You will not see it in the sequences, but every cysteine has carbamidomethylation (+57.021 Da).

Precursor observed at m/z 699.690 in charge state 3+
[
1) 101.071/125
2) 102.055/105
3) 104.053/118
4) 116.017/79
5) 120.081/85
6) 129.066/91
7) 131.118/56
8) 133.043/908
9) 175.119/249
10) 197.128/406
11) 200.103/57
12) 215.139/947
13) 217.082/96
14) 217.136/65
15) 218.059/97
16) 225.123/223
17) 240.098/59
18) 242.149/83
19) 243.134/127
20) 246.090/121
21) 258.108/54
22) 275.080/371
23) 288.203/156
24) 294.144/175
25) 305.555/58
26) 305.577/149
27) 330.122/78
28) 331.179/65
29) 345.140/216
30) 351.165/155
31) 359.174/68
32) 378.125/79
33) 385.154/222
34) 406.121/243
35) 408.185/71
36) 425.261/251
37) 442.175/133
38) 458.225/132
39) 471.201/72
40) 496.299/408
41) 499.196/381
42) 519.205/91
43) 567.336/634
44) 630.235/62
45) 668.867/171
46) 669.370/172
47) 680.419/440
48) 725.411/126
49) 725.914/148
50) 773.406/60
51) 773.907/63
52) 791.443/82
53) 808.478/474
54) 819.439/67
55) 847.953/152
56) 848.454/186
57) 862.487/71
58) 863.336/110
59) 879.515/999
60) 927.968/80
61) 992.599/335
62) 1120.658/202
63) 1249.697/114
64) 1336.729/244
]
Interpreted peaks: 175.119: y1; 288.203: y2; 425.261: y3; 496.299: y4; 567.336: y5; 680.419: y6; 808.478: y7; 879.515: y8; 992.599: y9; 1120.658: y10; 1249.697: y11; 1336.729: y12; 668.867: y12++; 725.411: y13++; 819.439: y15++; 847.953: y16++; 927.968: y17++; 243.134: b2; 862.487: y8-NH3; 225.123: b2-H2O; 385.154: b3-H2O; 442.175: b4-H2O; 499.196: b5-H2O; 630.235: b6-H2O; 102.055: a1; 215.139: a2; 200.103: int(AQ); 217.082: int(SE); 218.059: int(CG); 240.098: int(EQ-H2O); 242.149: int(QI); 246.090: int(GGM); 258.108: int(EQ); 275.080: int(CGG); 345.140: int(SEQ); 359.174: int(GGMI); 406.121: int(CGGM); 458.225: int(ISEQ); 101.071: imm Q; 104.053: imm M; 133.043: imm C(cam); 669.370: y12++ isotope; 725.914: y13++ isotope; 848.454: y16++ isotope
Likeliest peptide: ELCGGMISEQIAQLAAHLR, near certain
Molecular formula: C88H149N27O28S2
Calculated mass: 2096.0507 Da
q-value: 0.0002
Order not shown by the fragments: E1-L2, G5-M6

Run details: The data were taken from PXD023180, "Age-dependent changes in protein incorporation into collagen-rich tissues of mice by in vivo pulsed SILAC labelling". Sample origin: Mus musculus. Conditions of this sample: treatment: pulsed SILAC heavy lysine diet. Proteins were proteolysed with trypsin. Fragmentation was carried out by HCD.